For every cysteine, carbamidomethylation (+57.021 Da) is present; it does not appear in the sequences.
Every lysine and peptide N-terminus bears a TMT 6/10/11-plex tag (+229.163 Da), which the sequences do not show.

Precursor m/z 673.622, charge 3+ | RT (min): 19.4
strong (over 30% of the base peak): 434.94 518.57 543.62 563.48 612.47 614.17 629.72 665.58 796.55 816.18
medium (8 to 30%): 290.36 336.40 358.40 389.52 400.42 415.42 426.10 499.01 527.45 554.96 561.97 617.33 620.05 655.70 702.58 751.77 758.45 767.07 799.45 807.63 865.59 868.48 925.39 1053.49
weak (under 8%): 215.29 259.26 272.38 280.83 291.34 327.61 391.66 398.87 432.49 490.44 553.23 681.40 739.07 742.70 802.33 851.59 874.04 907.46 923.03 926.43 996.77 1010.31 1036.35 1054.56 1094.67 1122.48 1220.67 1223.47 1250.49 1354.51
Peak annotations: 290.36 y2; 389.52 y3; 518.57 y4; 665.58 y5; 796.55 y6; 398.87 y6^2; 925.39 y7; 1053.49 y8; 527.45 y8^2; 1220.67 y9; 739.07 y11^2; 358.40 b2; 415.42 b3; 543.62 b4; 336.40 b5^2; 799.45 b6; 400.42 b6^2; 1094.67 b8; 612.47 b9^2; 751.77 b11^2; 816.18 b12^2; 865.59 b13^2; 923.03 b14^2; 561.97 y9-H3PO4^2; 434.94 b7-H3PO4^2; 996.77 b8-H3PO4; 499.01 b8-H3PO4^2; 563.48 b9-H3PO4^2; 702.58 b11-H3PO4^2; 742.70 b11-H2O^2; 767.07 b12-H3PO4^2; 874.04 b14-H3PO4^2; 259.26 a1; 926.43 y7+i; 1054.56 y8+i
Candidate: GAGQQQS[Phospho]QEMM[Oxidation]EVDR [95%]
Intensity explained: 66%
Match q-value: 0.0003
Protein's organism: Homo sapiens
Residues whose order the peaks leave open: G1-A2

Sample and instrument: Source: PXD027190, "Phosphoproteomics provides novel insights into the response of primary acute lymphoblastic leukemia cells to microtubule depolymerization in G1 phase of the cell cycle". Taxon: Homo sapiens. Digestion protease: trypsin. Acquired on Orbitrap Fusion Lumos. Low-resolution MS/MS; allow 0.5 m/z on fragment masses.